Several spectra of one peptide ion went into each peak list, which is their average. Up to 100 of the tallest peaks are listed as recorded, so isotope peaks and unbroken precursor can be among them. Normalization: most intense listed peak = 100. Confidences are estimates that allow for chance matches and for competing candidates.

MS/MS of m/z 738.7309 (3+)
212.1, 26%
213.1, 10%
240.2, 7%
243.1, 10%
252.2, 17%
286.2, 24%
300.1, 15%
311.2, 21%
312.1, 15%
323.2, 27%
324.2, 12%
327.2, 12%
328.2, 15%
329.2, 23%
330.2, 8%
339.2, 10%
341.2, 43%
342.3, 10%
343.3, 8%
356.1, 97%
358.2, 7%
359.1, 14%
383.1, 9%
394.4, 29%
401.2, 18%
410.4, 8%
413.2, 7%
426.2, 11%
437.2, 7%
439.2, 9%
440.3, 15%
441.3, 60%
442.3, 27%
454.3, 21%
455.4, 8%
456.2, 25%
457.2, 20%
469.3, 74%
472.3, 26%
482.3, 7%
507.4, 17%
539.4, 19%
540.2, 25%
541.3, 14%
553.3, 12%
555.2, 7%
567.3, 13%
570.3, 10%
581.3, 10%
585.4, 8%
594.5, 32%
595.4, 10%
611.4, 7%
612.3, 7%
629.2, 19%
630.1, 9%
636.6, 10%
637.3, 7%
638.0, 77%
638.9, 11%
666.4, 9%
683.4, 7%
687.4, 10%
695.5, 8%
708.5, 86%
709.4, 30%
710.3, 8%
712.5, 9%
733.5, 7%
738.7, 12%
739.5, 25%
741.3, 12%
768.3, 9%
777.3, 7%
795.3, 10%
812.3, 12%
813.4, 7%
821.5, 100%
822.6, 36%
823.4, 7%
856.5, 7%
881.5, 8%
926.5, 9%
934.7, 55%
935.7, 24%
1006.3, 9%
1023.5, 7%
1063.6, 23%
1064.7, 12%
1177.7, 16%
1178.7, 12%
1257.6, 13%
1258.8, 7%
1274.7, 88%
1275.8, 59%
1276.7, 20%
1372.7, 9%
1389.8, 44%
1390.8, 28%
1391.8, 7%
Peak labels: 821.5 y8, 356.1 b3, 1274.7 y12, 708.5 y7, 638.0 y12²⁺, 469.3 b4, 441.3 a4, 1275.8 y12+i, 934.7 y9, 1389.8 y13, 822.6 y8+i, 594.5 y6, 709.4 y7+i, 1390.8 y13+i, 540.2 b5, 935.7 y9+i, 1063.6 y10, 507.4 y5, 1177.7 y11, 328.2 a3, 567.3 b11-H2O²⁺, 1064.7 y10+i, 1178.7 y11+i, 595.4 y6+i, 243.1 b2, 1372.7 y13-NH3, 712.5 b7, 695.5 y13²⁺, 413.2 b8²⁺, 637.3 b6-H2O
Rank 1: E[-18.0106]MLIADGIDPNELLNSL[+6.0201]AAVK, 0.99
Theoretical neutral mass: 2213.1709 Da
Share of listed intensity explained: 54%
Cleavages seen: 14 of 20
Species: Escherichia coli
Residues whose order the peaks leave open: E1-M2, D6-G7, L17-K21

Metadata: The sample comes from Escherichia coli. Fragmentation type: HCD. Fragments were measured at unit resolution, so match them within 0.5 m/z.